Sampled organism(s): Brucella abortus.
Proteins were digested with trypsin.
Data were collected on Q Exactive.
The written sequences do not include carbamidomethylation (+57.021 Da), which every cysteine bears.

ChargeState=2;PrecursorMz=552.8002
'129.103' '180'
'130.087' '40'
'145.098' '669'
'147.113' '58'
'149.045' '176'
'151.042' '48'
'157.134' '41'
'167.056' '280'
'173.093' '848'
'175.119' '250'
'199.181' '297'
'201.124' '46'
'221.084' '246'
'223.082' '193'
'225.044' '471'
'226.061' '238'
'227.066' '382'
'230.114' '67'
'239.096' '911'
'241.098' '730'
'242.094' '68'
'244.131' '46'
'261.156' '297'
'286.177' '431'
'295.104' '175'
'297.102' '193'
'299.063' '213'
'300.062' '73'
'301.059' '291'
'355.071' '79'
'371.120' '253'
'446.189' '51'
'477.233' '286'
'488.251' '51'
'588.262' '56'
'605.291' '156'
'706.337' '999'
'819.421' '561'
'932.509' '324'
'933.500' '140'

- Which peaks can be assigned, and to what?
  y6+ = 706.337, b2+ = 173.093, a2+ = 145.098, y7+ = 819.421, b3+ = 286.177, y8+ = 932.509, y2+ = 261.156, y4+ = 477.233, y1-H2O+ = 129.103, y5+ = 605.291, TQ internal = 230.114, y1+ = 147.113, y5-NH3+ = 588.262, TQTD internal = 446.189, y2-NH3+ = 244.131, y1-NH3+ = 130.087

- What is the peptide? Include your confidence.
  TALITQTDNK
Confidence: high, 99%

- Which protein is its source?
  Transglycosylase SLT domain protein (BruAb1_0067, Q57FU9), residues 40 to 49.

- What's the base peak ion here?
  The m/z 706.337 peak is y6+, meaning the last 6 residues (TQTDNK), charge 1+.

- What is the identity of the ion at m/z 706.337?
  m/z 706.337 corresponds to y6+, i.e. the last 6 residues (TQTDNK), charge 1+.

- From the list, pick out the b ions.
  b2 and b3.